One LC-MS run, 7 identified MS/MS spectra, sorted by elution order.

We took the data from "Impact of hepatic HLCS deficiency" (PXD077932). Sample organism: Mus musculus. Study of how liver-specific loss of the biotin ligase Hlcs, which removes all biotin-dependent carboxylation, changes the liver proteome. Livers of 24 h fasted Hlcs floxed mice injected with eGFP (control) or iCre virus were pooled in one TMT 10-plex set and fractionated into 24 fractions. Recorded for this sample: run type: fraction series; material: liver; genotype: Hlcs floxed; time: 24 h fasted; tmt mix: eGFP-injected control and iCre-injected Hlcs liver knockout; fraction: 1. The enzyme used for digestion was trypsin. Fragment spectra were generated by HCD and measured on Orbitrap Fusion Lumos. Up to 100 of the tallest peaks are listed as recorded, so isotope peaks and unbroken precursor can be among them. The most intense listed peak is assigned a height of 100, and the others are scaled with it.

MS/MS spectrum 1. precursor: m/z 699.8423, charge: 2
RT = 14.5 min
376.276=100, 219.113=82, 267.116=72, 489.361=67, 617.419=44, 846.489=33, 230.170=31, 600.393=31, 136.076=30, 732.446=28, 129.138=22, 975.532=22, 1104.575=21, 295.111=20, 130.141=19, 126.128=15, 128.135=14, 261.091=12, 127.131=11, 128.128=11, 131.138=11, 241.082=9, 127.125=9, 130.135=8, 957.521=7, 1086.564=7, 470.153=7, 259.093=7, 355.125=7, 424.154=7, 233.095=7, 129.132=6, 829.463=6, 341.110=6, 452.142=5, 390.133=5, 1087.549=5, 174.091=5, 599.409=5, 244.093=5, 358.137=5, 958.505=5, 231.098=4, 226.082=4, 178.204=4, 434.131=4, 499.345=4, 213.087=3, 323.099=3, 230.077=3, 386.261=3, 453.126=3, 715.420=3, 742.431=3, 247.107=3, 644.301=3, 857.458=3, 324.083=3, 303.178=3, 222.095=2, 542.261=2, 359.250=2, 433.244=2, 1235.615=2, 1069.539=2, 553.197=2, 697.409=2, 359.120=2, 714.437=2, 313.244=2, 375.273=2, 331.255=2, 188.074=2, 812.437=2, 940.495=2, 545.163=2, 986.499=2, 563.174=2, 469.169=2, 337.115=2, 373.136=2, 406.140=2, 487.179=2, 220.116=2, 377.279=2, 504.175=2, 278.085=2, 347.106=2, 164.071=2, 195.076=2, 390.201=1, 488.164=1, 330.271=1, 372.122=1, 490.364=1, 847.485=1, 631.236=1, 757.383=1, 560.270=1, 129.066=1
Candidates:
1. YMEENDQLK(+229.16) (confidence 99%)
Mods: a TMT 6/10/11-plex tag on K9; Error: +0.1 ppm; Intensity explained: 80%; Backbone bonds with an ion: 8 of 8; Protein: B-cell receptor-associated protein 31 (Bcap31, Q61335); Species: Mus musculus; Stretches of unproven order: none
Assignments:
376.276  y1
267.116  a2
489.361  y2
617.419  y3
846.489  y5
230.170  intact tag
600.393  y3-NH3
136.076  immonium Y
732.446  y4
129.138  reporter ion
975.532  y6
1104.575  y7
295.111  b2
130.141  reporter ion
126.128  reporter ion
128.135  reporter ion
261.091  int(ME)
127.131  reporter ion
128.128  reporter ion
131.138  reporter ion
241.082  int(EE-H2O)
127.125  reporter ion
130.135  reporter ion
957.521  y6-H2O
1086.564  y7-H2O
259.093  int(EE)
355.125  int(EEN-H2O)
424.154  b3
233.095  int(ME-CO)
129.132  reporter ion
829.463  y5-NH3
341.110  int(END-H2O)
390.133  int(MEE)
1087.549  y7-NH3
599.409  y3-H2O
244.093  int(EN)
358.137  int(NDQ)
958.505  y6-NH3
231.098  int(EE-CO)
226.082  int(EN-H2O)
230.077  int(ND)
715.420  y4-NH3
359.250  y1-NH3
1235.615  y8
553.197  b4
359.120  int(END)
714.437  y4-H2O
373.136  int(EEN)
406.140  b3-H2O
487.179  int(ENDQ)
377.279  y1 iso1
504.175  int(MEEN)
488.164  int(EEND)
372.122  int(MEE-H2O)
490.364  y2 iso1
847.485  y5 iso1

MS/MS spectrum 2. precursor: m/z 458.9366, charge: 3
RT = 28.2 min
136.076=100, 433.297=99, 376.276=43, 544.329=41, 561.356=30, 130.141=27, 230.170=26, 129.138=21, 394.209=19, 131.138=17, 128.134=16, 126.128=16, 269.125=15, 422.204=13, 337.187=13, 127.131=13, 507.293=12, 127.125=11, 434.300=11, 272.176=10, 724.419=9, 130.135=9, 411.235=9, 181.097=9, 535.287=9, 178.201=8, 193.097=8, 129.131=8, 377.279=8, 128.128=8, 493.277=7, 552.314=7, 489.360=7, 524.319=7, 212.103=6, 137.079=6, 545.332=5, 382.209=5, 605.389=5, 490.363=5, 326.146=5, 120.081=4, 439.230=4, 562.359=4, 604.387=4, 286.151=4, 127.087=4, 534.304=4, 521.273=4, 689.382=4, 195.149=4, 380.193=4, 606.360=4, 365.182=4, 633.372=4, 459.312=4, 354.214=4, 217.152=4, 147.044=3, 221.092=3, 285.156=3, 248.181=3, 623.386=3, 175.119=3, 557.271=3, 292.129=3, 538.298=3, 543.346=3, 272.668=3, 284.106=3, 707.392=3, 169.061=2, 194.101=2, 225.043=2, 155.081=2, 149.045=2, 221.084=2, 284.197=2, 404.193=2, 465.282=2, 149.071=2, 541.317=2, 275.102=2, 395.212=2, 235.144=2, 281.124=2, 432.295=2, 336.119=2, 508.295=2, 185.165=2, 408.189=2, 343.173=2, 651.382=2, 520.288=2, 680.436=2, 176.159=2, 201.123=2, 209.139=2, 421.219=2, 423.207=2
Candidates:
1. GPNGLLVYQGK(+229.16) (confidence 99%)
Mods: a TMT 6/10/11-plex tag on K11; Error: +0.7 ppm; Intensity explained: 74%; Backbone bonds with an ion: 9 of 10; Protein: NADH-cytochrome b5 reductase 3 (Cyb5r3, Q9DCN2); Species: Mus musculus; Stretches of unproven order: G1-P2
Assignments:
136.076  immonium Y
433.297  y2
376.276  y1
544.329  y3-NH3
561.356  y3
130.141  reporter ion
230.170  intact tag
129.138  reporter ion
131.138  reporter ion
128.134  reporter ion
126.128  reporter ion
269.125  b3
422.204  b5-NH3
127.131  reporter ion
127.125  reporter ion
434.300  y2 iso1
724.419  y4
130.135  reporter ion
411.235  a5
535.287  b6-NH3
129.131  reporter ion
377.279  y1 iso1
128.128  reporter ion
552.314  b6
524.319  a6
212.103  int(PN)
137.079  immonium Y iso1
545.332  y3-NH3 iso1
382.209  int(PNGL)
326.146  b4
439.230  b5
562.359  y3 iso1
534.304  b6-H2O
633.372  b7-H2O
217.152  y2++
285.156  int(NGL)
623.386  a7
292.129  int(YQ)
543.346  y3-H2O
272.668  y3-NH3++
707.392  y4-NH3
155.081  b2
284.197  int(GLL)
651.382  b7
421.219  b5-H2O
423.207  b5-NH3 iso1

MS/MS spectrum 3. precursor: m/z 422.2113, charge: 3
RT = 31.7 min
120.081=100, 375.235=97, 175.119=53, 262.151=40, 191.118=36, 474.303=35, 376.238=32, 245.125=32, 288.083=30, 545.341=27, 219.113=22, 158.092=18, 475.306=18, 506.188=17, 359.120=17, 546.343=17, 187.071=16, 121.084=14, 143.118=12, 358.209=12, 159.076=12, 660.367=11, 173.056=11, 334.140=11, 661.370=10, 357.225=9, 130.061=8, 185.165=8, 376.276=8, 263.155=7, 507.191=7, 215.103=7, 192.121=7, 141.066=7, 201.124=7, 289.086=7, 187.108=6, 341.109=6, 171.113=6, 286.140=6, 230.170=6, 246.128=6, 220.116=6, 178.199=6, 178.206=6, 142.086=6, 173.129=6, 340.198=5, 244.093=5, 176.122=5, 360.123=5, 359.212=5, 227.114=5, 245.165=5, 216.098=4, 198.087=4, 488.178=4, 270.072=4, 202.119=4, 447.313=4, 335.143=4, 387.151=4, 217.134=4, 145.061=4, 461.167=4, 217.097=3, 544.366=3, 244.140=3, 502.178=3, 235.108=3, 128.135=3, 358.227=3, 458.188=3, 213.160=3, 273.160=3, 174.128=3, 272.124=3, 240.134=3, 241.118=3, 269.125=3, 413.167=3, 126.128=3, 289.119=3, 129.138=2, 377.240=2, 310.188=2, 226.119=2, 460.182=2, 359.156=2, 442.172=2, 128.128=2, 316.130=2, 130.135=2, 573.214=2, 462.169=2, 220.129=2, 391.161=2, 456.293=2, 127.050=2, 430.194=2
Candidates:
1. FADGDVDAVLSR (confidence 99%)
Mods: none; Error: +2.0 ppm; Intensity explained: 84%; Backbone bonds with an ion: 10 of 11; Protein: Cytosolic 10-formyltetrahydrofolate dehydrogenase (Aldh1l1, Q8R0Y6); Species: Mus musculus; Stretches of unproven order: F1-A2
Assignments:
120.081  immonium F
375.235  y3
175.119  y1
262.151  y2
191.118  a2
474.303  y4
376.238  y3 iso1
245.125  y2-NH3
288.083  int(DGD)
545.341  y5
219.113  b2
158.092  y1-NH3
475.306  y4 iso1
506.188  b5
359.120  int(ADGD)
546.343  y5 iso1
187.071  int(AD)
121.084  immonium F iso1
143.118  int(AV-CO)
358.209  y3-NH3
159.076  int(AD-CO)
660.367  y6
173.056  int(DG)
334.140  b3
661.370  y6 iso1
357.225  y3-H2O
185.165  int(VL-CO)
263.155  y2 iso1
507.191  b5 iso1
215.103  int(DV)
192.121  a2 iso1
201.124  int(LS)
289.086  int(DGD) iso1
187.108  int(DV-CO)
171.113  int(AV)
286.140  int(VDA)
246.128  y2-NH3 iso1
220.116  b2 iso1
173.129  int(LS-CO)
244.093  int(ADG)
176.122  y1 iso1
360.123  int(ADGD) iso1
488.178  b5-H2O
335.143  b3 iso1
387.151  int(DGDV)
145.061  int(DG-CO)
244.140  y2-H2O
128.135  reporter ion
358.227  y3-H2O iso1
213.160  int(VL)
272.124  int(GDV)
126.128  reporter ion
129.138  reporter ion
377.240  y3 iso2
128.128  reporter ion
316.130  b3-H2O
130.135  reporter ion
391.161  b4
456.293  y4-H2O

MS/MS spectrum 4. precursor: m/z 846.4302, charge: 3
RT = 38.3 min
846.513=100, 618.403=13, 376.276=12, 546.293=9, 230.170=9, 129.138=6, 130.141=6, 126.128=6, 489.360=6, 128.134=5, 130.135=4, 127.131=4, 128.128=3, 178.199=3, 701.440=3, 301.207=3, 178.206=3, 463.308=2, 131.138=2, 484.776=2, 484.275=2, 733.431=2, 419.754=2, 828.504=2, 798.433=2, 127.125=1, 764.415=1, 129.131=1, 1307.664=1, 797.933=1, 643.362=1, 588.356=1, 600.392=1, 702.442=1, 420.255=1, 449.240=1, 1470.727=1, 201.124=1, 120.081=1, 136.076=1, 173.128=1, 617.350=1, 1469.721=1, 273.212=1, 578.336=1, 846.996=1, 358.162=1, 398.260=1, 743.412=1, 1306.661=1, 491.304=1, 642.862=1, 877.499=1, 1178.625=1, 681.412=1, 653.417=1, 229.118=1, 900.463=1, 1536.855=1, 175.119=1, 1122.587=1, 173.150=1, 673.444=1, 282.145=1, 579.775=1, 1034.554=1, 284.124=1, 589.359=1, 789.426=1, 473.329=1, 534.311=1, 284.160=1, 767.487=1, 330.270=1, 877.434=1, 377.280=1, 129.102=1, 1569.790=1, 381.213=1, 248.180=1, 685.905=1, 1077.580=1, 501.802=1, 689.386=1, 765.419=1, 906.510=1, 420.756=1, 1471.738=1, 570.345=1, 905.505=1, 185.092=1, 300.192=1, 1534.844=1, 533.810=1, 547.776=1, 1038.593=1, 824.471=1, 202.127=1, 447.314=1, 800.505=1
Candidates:
1. (+229.16)-SM(+15.99)PTSQSHGSLTAELWDSK(+229.16) with an M+1 precursor (confidence 95%)
Mods: a TMT 6/10/11-plex tag on the N-terminus, oxidation on M2 and a TMT 6/10/11-plex tag on K19; Intensity explained: 26%; Backbone bonds with an ion: 9 of 18; Protein: Protein PRRC2C (Prrc2c, Q3TLH4); Species: Mus musculus; Stretches of unproven order: S1-Q6, S7-G9, S10-L11, A13-E14
Assignments:
376.276  y1
230.170  intact tag
129.138  reporter ion
130.141  reporter ion
126.128  reporter ion
128.134  reporter ion
130.135  reporter ion
127.131  reporter ion
128.128  reporter ion
463.308  y2
131.138  reporter ion
127.125  reporter ion
764.415  y4
129.131  reporter ion
578.336  y3
877.499  y5
1178.625  y8
900.463  b7-CH4SO
579.775  b9++
877.434  b6
377.280  y1 iso1
1077.580  y7
765.419  y4 iso1

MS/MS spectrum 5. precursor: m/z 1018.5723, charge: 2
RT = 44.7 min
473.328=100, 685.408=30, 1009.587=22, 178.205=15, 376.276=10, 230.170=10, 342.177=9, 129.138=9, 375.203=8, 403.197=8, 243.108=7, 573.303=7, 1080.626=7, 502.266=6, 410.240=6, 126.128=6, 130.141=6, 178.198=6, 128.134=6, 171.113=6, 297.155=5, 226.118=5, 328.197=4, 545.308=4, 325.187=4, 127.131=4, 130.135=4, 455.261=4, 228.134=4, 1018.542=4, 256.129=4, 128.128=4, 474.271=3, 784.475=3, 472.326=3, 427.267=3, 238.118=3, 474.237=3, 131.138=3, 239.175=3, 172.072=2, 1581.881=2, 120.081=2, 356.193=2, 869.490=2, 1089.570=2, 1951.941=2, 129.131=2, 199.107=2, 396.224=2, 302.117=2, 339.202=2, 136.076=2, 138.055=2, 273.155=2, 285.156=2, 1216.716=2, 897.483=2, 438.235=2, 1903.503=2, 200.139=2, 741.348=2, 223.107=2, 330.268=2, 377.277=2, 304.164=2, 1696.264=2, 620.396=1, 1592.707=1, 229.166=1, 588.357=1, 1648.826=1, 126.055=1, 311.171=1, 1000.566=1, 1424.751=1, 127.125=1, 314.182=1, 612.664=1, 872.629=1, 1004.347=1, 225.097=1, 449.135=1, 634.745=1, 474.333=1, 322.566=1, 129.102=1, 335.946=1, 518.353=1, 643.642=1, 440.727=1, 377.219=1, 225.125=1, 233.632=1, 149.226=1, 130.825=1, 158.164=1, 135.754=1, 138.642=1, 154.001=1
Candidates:
1. VAGNIPTGFVAPQVPDPK(+229.16) (confidence 99%)
Mods: a TMT 6/10/11-plex tag on K18; Error: -0.2 ppm; Intensity explained: 74%; Backbone bonds with an ion: 11 of 17; Protein: Sulfate anion transporter 1 (Slc26a1, P58735); Species: Mus musculus; Stretches of unproven order: V1-A2, P6-V10, P12-Q13
Assignments:
473.328  y2
685.408  y4
1009.587  y7
376.276  y1
230.170  intact tag
342.177  b4
129.138  reporter ion
375.203  int(GFVA)
403.197  int(PTGF)
243.108  int(AGN)
573.303  int(PTGFVA)
1080.626  y8
502.266  int(PTGFV)
126.128  reporter ion
130.141  reporter ion
128.134  reporter ion
171.113  b2
297.155  int(APQ)
226.118  int(PQ)
325.187  int(NIP)
127.131  reporter ion
130.135  reporter ion
455.261  b5
228.134  b3
256.129  int(PTG)
128.128  reporter ion
784.475  y5
427.267  a5
238.118  int(PTG-H2O)
131.138  reporter ion
172.072  int(GN)
1581.881  y13
120.081  immonium F
356.193  int(AGNI)
129.131  reporter ion
199.107  int(PT)
396.224  int(VAPQ)
285.156  int(GNI)
438.235  b5-NH3
200.139  a3
377.277  y1 iso1
304.164  int(GFV)
588.357  y3
127.125  reporter ion
314.182  a4
474.333  y2 iso1

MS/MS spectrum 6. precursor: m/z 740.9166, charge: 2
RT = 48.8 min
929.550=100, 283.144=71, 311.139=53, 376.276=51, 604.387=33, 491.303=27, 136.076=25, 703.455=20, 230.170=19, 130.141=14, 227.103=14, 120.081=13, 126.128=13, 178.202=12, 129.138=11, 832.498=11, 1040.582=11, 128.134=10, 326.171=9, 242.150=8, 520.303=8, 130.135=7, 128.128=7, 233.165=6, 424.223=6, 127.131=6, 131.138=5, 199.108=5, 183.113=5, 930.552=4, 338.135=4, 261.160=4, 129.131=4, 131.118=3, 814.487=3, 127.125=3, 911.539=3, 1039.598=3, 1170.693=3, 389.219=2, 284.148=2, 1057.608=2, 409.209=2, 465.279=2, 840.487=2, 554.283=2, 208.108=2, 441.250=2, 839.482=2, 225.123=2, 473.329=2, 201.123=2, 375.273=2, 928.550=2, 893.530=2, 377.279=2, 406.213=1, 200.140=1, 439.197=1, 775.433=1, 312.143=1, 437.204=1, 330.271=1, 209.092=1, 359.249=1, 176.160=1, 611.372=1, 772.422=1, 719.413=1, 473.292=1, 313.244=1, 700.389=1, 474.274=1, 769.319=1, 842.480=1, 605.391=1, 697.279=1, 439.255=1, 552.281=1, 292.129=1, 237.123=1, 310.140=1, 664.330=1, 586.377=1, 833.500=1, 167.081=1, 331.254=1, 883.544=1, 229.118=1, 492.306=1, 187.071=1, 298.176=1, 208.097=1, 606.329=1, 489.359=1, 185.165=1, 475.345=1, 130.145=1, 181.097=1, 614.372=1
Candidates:
1. YFLQPEVLDK(+229.16) (confidence 99%)
Mods: a TMT 6/10/11-plex tag on K10; Error: +0.7 ppm; Intensity explained: 90%; Backbone bonds with an ion: 8 of 9; Protein: Neutral cholesterol ester hydrolase 1 (Nceh1, Q8BLF1); Species: Mus musculus; Stretches of unproven order: Y1-F2
Assignments:
929.550  y6
283.144  a2
311.139  b2
376.276  y1
604.387  y3
491.303  y2
136.076  immonium Y
703.455  y4
230.170  intact tag
130.141  reporter ion
227.103  int(PE)
120.081  immonium F
126.128  reporter ion
129.138  reporter ion
832.498  y5
1040.582  y7-NH3
128.134  reporter ion
326.171  int(PEV)
242.150  int(LQ)
520.303  y7-H2O++
130.135  reporter ion
128.128  reporter ion
233.165  int(FL-CO)
424.223  b3
127.131  reporter ion
131.138  reporter ion
199.108  int(PE-CO)
930.552  y6 iso1
261.160  int(FL)
129.131  reporter ion
814.487  y5-H2O
127.125  reporter ion
911.539  y6-H2O
1039.598  y7-H2O
1170.693  y8
389.219  int(FLQ)
284.148  a2 iso1
1057.608  y7
465.279  y6++
554.283  int(PEVLD)
201.123  int(EV-CO)
377.279  y1 iso1
406.213  b3-H2O
312.143  b2 iso1
209.092  int(PE-H2O)
359.249  y1-NH3
473.292  y2-H2O
474.274  y2-NH3
605.391  y3 iso1
439.255  int(PEVL)
552.281  b4
586.377  y3-H2O
833.500  y5 iso1
229.118  int(EV)
492.306  y2 iso1
130.145  reporter ion

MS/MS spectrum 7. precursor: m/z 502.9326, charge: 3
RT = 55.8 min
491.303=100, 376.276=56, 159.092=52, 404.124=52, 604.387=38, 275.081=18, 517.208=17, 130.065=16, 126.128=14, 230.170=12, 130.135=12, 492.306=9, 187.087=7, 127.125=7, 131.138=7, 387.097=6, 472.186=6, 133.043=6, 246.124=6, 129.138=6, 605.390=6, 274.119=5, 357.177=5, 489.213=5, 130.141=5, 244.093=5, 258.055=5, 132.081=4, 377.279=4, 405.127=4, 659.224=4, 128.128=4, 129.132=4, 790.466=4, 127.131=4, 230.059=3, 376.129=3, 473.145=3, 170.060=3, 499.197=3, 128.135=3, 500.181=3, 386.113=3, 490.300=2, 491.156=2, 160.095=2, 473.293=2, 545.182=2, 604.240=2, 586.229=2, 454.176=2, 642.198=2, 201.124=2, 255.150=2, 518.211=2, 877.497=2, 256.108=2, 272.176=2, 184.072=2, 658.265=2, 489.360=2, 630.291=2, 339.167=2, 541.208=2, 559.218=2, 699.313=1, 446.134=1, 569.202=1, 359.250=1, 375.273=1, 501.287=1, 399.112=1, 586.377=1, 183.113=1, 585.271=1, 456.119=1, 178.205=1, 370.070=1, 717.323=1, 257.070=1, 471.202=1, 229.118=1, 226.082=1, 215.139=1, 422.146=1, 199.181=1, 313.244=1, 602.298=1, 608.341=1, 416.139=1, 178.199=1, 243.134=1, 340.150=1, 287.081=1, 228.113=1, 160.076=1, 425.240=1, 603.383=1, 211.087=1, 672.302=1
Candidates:
1. C(+57.02)NEIISWLDK(+229.16) (confidence 99%)
Mods: carbamidomethylation on C1 and a TMT 6/10/11-plex tag on K10; Error: +0.6 ppm; Intensity explained: 84%; Backbone bonds with an ion: 8 of 9; Protein: Heat shock cognate 71 kDa protein (Hspa8, P63017); Species: Mus musculus; Stretches of unproven order: C1-N2
Assignments:
491.303  y2
376.276  y1
159.092  immonium W
404.124  b3
604.387  y3
275.081  b2
517.208  b4
126.128  reporter ion
230.170  intact tag
130.135  reporter ion
492.306  y2 iso1
127.125  reporter ion
131.138  reporter ion
387.097  b3-NH3
133.043  a1
246.124  int(SW-CO)
129.138  reporter ion
605.390  y3 iso1
274.119  int(SW)
357.177  int(NEI)
489.213  a4
130.141  reporter ion
244.093  int(NE)
258.055  b2-NH3
377.279  y1 iso1
405.127  b3 iso1
128.128  reporter ion
129.132  reporter ion
790.466  y4
127.131  reporter ion
376.129  a3
499.197  b4-H2O
128.135  reporter ion
500.181  b4-NH3
386.113  b3-H2O
160.095  immonium W iso1
473.293  y2-H2O
201.124  int(IS)
518.211  b4 iso1
877.497  y5
256.108  int(SW-H2O)
630.291  b5
339.167  int(NEI-H2O)
699.313  b6-H2O
359.250  y1-NH3
586.377  y3-H2O
183.113  int(IS-H2O)
717.323  b6
257.070  b2-H2O
229.118  int(LD)
226.082  int(NE-H2O)
215.139  int(EI-CO)
602.298  a5
608.341  y8-NH3++
243.134  int(EI)